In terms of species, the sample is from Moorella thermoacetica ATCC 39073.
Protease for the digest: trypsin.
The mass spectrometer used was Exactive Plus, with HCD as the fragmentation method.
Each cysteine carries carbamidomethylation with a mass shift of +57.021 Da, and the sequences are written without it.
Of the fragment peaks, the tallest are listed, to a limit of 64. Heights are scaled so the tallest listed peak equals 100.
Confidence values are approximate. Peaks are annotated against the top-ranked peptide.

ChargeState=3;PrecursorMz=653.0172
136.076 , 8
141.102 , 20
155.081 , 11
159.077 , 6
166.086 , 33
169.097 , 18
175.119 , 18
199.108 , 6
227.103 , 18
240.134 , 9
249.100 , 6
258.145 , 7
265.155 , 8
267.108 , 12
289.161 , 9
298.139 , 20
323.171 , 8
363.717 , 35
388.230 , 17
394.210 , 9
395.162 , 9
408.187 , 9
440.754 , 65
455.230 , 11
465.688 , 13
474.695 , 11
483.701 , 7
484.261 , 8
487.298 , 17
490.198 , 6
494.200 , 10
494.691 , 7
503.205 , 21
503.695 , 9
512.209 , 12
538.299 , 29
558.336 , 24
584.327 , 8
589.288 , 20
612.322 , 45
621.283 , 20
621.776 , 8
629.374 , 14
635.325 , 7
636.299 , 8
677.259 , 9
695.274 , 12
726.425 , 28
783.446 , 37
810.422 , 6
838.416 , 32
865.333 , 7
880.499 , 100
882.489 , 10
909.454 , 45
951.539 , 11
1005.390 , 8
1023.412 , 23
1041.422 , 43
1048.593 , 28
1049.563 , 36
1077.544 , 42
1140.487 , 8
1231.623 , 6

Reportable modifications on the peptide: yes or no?
Nope.

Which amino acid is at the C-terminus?
It is arginine (R).

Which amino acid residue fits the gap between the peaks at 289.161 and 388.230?
They sit 99.069 apart, and that matches valine (V) (residue mass 99.068).

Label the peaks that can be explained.
* 175.12 = y(1)
* 289.16 = y(3)
* 388.23 = y(4)
* 487.30 = y(5)
* 558.34 = y(6)
* 629.37 = y(7)
* 726.43 = y(8)
* 363.72 = y(8)²⁺
* 783.45 = y(9)
* 880.50 = y(10)
* 440.75 = y(10)²⁺
* 951.54 = y(11)
* 1048.59 = y(12)
* 484.26 = b(4)
* 612.32 = b(5)
* 838.42 = b(7)
* 909.45 = b(8)
* 455.23 = b(8)²⁺
* 1077.54 = b(10)
* 1231.62 = b(12)
* 584.33 = a(5)
* 810.42 = a(7)
* 141.10 = int. AP-CO
* 155.08 = int. PG
* 169.10 = int. AP
* 199.11 = int. PE-CO
* 227.10 = int. PE
* 240.13 = int. APA
* 298.14 = int. PEA
* 323.17 = int. PAPG
* 394.21 = int. PGPAA

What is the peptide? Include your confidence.
ARQQQPEAPAPGPAAVVGGR
Confidence: 99%
Lower-ranked matches: nothing close

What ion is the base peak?
The annotation at m/z 880.499 is y(10), which stands for the last 10 residues (PGPAAVVGGR), charge 1+.

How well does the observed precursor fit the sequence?
+0.4 ppm, based on a calculated m/z of 653.0169.